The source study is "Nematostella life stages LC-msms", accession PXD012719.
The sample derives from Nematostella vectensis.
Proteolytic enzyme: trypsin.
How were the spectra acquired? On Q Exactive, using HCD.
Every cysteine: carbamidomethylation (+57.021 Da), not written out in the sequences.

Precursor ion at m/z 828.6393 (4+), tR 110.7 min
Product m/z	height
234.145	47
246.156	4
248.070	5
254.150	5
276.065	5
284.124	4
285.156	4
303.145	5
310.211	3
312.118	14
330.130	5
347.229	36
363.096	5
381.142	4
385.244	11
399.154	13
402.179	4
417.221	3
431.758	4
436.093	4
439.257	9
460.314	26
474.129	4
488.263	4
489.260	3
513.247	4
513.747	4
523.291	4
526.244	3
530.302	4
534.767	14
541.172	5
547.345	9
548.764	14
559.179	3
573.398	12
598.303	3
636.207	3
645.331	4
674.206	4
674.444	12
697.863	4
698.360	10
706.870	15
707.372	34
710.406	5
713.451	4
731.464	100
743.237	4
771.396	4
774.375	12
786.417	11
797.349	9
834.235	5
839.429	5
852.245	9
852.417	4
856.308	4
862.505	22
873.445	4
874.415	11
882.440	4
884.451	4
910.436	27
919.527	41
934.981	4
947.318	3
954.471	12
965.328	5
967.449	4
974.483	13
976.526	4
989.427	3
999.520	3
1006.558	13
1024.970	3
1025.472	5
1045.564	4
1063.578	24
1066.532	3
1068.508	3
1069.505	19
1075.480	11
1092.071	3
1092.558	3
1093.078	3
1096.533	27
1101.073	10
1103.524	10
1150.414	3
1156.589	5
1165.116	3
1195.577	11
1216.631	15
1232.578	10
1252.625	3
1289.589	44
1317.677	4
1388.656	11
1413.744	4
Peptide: EAESCDCIQGFQLTHSLGGGTGSGMGTLLISK [0.45] / EAESCDCLQGFQLTHSLGGGTGSGMGTLLISK [0.45]
These differ only by I and L, which have the same mass.
Observed mass: 3310.528 Da
Interpreted peaks, taking the likeliest candidate:
731.464 y(7)
234.145 y(2)
919.527 y(9)
347.229 y(3)
460.314 y(4)
1063.578 y(11)
862.505 y(8)
312.118 b(3)-H2O
399.154 b(4)-H2O
1006.558 y(10)
573.398 y(5)
674.444 y(6)
385.244 GTLL internal
1101.073 y(23)-H2O++
852.245 b(7)
276.065 CD internal
965.328 b(8)
248.070 SC internal
363.096 SCD internal
834.235 b(7)-H2O
330.130 b(3)
1045.564 y(11)-H2O
1317.677 y(15)-H2O
674.206 b(6)-H2O
713.451 y(7)-H2O
523.291 y(11)-H2O++
402.179 CIQ internal
285.156 LGGG internal
436.093 CDC internal
431.758 y(8)++
1150.414 b(10)
999.520 y(21)-NH3++
947.318 b(8)-H2O
559.179 b(5)-H2O